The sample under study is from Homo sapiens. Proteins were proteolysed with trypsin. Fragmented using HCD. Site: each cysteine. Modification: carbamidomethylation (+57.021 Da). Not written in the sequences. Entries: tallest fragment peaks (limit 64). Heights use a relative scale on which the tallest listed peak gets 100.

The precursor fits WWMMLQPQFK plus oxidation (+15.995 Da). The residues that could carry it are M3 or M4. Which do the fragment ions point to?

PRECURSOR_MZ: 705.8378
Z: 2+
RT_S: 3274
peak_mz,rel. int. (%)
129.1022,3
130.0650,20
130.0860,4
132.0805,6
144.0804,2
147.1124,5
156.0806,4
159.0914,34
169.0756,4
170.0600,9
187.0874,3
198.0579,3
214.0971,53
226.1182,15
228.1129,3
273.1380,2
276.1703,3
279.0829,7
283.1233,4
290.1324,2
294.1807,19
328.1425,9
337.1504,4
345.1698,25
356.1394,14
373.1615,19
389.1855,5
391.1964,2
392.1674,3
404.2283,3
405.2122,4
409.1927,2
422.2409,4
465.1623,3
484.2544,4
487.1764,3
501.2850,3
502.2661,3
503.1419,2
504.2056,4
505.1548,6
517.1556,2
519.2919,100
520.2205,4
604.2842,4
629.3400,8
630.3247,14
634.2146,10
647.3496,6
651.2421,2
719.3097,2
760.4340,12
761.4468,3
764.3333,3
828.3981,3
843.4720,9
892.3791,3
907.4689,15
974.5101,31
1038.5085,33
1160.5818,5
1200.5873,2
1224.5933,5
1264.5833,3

Assigned site M4: WWMM(ox)LQPQFK. Ion evidence (b3 at 504.2056 and y7 at 907.4689) fits M4, not M3.

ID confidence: 99%
Matched peaks:
147.1124: y1
294.1807: y2
422.2409: y3
519.2919: y4
647.3496: y5
760.4340: y6
907.4689: y7
1038.5085: y8
1224.5933: y9
373.1615: b2
504.2056: b3
651.2421: b4
892.3791: b6
129.1022: y1-H2O
130.0860: y1-NH3
276.1703: y2-H2O
404.2283: y3-H2O
405.2122: y3-NH3
501.2850: y4-H2O
502.2661: y4-NH3
630.3247: y5-NH3
843.4720: y7-CH4SO
974.5101: y8-CH4SO
604.2842: y9-NH3²⁺
345.1698: a2
226.1182: int(QP)
279.0829: int(MM(ox))
389.1855: int(M(ox)LQ)
392.1674: int(MM(ox)L)
465.1623: int(WMM(ox))
159.0914: immonium W